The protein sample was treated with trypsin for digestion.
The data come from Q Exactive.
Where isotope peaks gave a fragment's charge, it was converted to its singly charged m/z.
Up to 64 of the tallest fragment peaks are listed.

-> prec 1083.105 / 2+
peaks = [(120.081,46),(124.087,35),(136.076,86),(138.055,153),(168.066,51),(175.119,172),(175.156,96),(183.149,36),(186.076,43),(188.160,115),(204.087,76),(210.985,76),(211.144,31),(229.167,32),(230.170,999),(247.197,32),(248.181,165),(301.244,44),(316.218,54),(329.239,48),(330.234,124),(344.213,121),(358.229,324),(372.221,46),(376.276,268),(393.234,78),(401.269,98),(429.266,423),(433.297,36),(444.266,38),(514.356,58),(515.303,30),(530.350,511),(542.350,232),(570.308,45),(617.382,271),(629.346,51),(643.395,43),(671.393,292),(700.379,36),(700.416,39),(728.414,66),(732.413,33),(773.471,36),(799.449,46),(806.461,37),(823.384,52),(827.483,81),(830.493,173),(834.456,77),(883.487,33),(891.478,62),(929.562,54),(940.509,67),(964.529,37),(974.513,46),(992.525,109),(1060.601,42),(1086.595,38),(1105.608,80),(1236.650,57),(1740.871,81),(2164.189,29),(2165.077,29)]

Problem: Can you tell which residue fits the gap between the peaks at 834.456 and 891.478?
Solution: With a residue mass of 57.021, glycine (G) matches the gap of 57.022.

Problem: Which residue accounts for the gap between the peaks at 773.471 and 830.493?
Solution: The gap equals 57.022 and corresponds to glycine (G), which has a residue mass of 57.021.

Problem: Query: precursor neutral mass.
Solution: 2164.195 Da = 2 × (m/z − 1.00728).

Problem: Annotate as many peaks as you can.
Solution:
376.276	y1
433.297	y2
530.350	y3
617.382	y4
773.471	y6
830.493	y7
929.562	y8
1060.601	y9
358.229	b1
429.266	b2
542.350	b3
671.393	b4
834.456	b5
891.478	b6
992.525	b7
1105.608	b8
1236.650	b9
974.513	b7-H2O
330.234	a1
401.269	a2
514.356	a3
643.395	a4
806.461	a5
964.529	a7
136.076	Imm-Y
230.170	intact tag

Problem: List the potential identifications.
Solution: [+229.1629]-QAIEYGTLMVGGVSPGK[+229.1629], confident, 99%

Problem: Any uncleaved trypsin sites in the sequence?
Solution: Zero missed sites.